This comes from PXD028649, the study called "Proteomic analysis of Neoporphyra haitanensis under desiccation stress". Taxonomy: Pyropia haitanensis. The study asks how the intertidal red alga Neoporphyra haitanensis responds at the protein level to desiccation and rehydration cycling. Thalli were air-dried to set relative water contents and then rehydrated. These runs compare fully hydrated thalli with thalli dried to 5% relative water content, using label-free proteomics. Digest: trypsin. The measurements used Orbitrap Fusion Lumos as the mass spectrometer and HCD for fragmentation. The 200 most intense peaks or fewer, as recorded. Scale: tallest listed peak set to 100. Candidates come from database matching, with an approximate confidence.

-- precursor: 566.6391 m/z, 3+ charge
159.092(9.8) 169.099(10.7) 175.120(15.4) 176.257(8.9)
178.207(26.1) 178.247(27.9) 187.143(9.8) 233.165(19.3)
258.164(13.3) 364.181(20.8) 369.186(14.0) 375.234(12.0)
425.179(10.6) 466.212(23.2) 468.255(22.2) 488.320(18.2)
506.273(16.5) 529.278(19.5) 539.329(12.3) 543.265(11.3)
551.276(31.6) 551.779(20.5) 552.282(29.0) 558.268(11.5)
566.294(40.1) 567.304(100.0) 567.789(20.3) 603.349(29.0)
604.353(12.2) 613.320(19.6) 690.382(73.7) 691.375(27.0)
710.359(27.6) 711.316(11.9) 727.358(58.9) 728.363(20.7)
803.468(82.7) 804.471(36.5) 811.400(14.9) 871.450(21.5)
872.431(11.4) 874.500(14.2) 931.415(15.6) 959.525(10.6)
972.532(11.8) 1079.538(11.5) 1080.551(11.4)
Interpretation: WVQQANPALSDIISR
Reliability: 0.99
Mods: none
Elemental formula: C75H120N22O23
Explained intensity: 39%
Peaks accounted for: 803.468 y7; 690.382 y6; 727.358 b6; 804.471 y7+i; 603.349 y5; 728.363 b6+i; 613.320 b5; 488.320 y4; 175.120 y1; 874.500 y8; 258.164 a2; 604.353 y5+i; 375.234 y3; 169.099 int. PA; 159.092 imm(W)